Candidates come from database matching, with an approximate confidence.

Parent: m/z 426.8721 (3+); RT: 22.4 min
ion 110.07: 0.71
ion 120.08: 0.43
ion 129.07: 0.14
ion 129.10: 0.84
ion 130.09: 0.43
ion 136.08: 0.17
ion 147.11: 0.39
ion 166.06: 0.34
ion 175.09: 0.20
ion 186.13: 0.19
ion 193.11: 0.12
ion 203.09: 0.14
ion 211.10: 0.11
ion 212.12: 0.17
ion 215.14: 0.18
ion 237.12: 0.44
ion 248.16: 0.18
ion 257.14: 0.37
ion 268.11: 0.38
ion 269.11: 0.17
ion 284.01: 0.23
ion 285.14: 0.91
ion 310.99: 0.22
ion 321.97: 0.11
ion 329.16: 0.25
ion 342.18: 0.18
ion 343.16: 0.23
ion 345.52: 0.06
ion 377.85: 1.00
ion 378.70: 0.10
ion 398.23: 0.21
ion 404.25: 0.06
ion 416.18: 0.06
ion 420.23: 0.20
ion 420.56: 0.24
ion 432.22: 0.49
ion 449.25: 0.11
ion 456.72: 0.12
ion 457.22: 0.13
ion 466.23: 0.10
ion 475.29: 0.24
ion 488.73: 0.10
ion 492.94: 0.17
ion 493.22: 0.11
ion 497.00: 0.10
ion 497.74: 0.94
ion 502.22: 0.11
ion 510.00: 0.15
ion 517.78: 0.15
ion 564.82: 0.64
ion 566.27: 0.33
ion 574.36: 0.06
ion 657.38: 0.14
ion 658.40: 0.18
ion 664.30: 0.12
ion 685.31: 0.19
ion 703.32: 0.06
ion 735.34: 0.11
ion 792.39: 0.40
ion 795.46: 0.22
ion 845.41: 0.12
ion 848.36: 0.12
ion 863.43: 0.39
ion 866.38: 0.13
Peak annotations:
147.11  y1
248.16  y2
792.39  y7
863.43  y8
432.22  y8 2+
497.74  y9 2+
566.27  y10 2+
377.85  y10 3+
285.14  b2
416.18  b3
129.10  y1-H2O
130.09  y1-NH3
845.41  y8-H2O
488.73  y9-H2O 2+
257.14  a2
110.07  imm. H
120.08  imm. F
Ranked matches:
1) FHMASDREGTK (very strong, 99%)
Modifications: none | Elemental formula: C53H83N17O18S | Monoisotopic mass: 1277.5823 Da | Mass error: +9.5 ppm | Bond coverage: 6 of 10 | Source protein: FERM, ARHGEF and pleckstrin domain-containing protein 2 (FARP2, O94887) | Residues: 233-243 | Species: Homo sapiens | Stretches of unproven order: S5-G9

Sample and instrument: The analysed material came from Homo sapiens. Enzyme used for proteolysis: trypsin. Fragmentation technique: HCD.